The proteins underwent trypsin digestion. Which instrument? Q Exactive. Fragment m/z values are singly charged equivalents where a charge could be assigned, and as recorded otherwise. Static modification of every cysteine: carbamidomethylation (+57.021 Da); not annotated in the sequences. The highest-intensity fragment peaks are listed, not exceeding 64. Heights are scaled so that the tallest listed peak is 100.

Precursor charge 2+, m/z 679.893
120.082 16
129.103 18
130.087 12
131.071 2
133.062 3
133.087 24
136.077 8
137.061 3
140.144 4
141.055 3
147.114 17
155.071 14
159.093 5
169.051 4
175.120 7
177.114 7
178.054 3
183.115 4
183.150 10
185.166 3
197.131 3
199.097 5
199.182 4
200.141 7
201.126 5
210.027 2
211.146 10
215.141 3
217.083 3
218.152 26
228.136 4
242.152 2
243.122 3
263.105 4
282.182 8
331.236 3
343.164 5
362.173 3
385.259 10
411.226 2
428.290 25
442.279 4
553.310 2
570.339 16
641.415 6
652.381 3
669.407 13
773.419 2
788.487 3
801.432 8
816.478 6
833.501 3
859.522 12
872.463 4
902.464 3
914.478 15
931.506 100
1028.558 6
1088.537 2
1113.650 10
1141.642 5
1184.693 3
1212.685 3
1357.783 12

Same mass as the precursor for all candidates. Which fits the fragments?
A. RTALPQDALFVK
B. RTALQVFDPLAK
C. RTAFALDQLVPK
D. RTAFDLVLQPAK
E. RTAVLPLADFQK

Candidate B.

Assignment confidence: high
Fragment assignments: 120.082 = immonium F; 129.103 = y1-H2O; 130.087 = y1-NH3; 147.114 = y1; 183.150 = int PL-CO; 200.141 = y2-H2O; 201.126 = y2-NH3; 211.146 = int PL; 218.152 = y2; 228.136 = int QV; 242.152 = int LQ; 263.105 = int FD; 282.182 = int PLA; 331.236 = y3; 362.173 = int VFD; 428.290 = y4; 442.279 = b4; 553.310 = b5-NH3; 570.339 = b5; 641.415 = a6; 652.381 = b6-NH3; 669.407 = b6; 788.487 = a7; 816.478 = b7; 914.478 = b8-NH3; 931.506 = b8; 1028.558 = b9; 1113.650 = a10; 1141.642 = b10; 1184.693 = a11; 1212.685 = b11